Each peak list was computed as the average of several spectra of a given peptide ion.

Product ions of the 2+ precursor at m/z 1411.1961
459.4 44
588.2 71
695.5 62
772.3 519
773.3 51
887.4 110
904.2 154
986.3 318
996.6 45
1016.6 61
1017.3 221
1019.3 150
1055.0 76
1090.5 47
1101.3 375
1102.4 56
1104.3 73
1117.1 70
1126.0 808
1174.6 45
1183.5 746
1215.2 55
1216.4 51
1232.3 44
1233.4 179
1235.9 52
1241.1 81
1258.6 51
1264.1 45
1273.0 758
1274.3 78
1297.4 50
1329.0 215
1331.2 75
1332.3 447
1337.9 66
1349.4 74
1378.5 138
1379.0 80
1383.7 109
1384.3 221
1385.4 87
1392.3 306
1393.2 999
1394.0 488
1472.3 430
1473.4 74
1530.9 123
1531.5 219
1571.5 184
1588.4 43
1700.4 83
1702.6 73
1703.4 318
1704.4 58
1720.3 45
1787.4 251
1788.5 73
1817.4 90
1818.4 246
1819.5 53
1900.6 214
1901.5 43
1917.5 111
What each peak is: y5 = 588.2; y7 = 772.3; y7 isotope = 773.3; y8 = 887.4; b9-NH3 = 904.2; y9 = 986.3; b10-NH3 = 1017.3; y19++ = 1019.3; y20++ = 1055.0; y21++ = 1090.5; y10 = 1101.3; y10 isotope = 1102.4; b11-NH3 = 1104.3; y22++ = 1126.0; y23++ = 1183.5; b12-H2O = 1232.3; b12-NH3 = 1233.4; y24++ = 1241.1; y25++ = 1297.4; b26-H2O++ = 1329.0; b13-NH3 = 1332.3; b13 = 1349.4; y13-NH3 = 1384.3; y13-NH3 isotope = 1385.4; y14 = 1472.3; y14 isotope = 1473.4; b15-NH3 = 1531.5; y15 = 1571.5; b16-NH3 = 1588.4; y16 = 1700.4; b17-H2O = 1702.6; y17 = 1787.4; y17 isotope = 1788.5; b18-H2O = 1817.4; b18-NH3 = 1818.4; b18-NH3 isotope = 1819.5; y18 = 1900.6; y18 isotope = 1901.5; b19-NH3 = 1917.5
Leading candidate: QVIDDAAAHLSEVAQGDDVDAIEQAIK
Certainty: 99%
Not ruled out: -
Stretches of unproven order: Q1-V2, A14-D17, A21-I22, E23-K27

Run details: The analysed material came from Escherichia coli. Ions fragmented via CID. Low-resolution MS/MS; allow 0.5 m/z on fragment masses.